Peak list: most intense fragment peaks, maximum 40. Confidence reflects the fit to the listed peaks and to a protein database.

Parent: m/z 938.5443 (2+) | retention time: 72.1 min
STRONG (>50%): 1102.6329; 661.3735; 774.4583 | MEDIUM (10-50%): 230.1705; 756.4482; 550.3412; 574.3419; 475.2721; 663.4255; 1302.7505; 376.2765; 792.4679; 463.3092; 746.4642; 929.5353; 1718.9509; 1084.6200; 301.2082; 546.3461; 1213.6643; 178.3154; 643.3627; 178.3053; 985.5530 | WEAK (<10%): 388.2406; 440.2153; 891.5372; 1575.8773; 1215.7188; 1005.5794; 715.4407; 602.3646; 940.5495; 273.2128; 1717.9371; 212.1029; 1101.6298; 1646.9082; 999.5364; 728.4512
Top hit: [+229.1629]-ASSVSLPNVEISSK[+229.1629], probability 99%
Elemental formula: C76[13C]8H144N18[15N]2O27 | Theoretical neutral mass: 1875.0719 Da | Matched intensity: 88% | Stretches of unproven order: none
Assignments:
376.2765,y1+
463.3092,y2+
550.3412,y3+
663.4255,y4+
792.4679,y5+
891.5372,y6+
1005.5794,y7+
1102.6329,y8+
1215.7188,y9+
1302.7505,y10+
1575.8773,y13+
301.2082,b1+
388.2406,b2+
475.2721,b3+
574.3419,b4+
661.3735,b5+
774.4583,b6+
985.5530,b8+
1084.6200,b9+
1213.6643,b10+
643.3627,b5-H2O+
756.4482,b6-H2O+
273.2128,a1+
546.3461,a4+
746.4642,a6+
929.5353,prec-H2O++
212.1029,internal PN
440.2153,internal PNVE
230.1705,intact tag

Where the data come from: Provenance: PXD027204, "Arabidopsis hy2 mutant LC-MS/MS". Organism: Arabidopsis thaliana. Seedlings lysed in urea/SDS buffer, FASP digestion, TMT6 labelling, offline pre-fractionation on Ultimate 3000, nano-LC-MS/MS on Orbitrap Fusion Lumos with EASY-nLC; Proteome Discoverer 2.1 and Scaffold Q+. Sample conditions: strain: Col-4; material: seedlings; genotype: wild type; medium: half-strength Murashige and Skoog, 1% sucrose, agar; fraction: 5. Digestion: trypsin. Fragment spectra were generated by HCD and measured on Orbitrap Fusion Lumos.